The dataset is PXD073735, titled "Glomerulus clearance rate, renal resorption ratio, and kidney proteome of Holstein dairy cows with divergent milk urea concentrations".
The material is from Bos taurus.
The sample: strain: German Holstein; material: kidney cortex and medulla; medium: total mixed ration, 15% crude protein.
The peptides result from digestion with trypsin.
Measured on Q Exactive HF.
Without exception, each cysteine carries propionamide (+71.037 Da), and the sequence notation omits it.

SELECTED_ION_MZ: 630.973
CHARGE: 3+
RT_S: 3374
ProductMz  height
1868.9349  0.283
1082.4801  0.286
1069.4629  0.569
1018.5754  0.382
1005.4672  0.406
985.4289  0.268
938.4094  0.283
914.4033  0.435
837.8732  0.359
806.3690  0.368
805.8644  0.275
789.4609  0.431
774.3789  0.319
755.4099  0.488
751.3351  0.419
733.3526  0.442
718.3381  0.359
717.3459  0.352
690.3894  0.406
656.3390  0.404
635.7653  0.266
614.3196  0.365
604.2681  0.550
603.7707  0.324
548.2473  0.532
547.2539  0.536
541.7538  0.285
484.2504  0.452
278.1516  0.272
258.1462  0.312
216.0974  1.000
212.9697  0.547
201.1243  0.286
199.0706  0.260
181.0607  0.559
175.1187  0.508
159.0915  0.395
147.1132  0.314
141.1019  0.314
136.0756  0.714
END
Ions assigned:
immonium Y: 136.0756
y1: 147.1132
y2: 278.1516
y5: 547.2539
b6: 656.3390
y7: 733.3526
b7: 755.4099
y10: 1005.4672
Assignment: YPQAPVVMGNTSVGPDMK
Conf.: 90%
Monoisotopic mass: 1889.9016 Da
Explained intensity: 22%
Bond coverage: 7 of 17
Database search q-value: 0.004
Stretches of unproven order: Y1-V6, G9-T11, S12-V13, G14-D16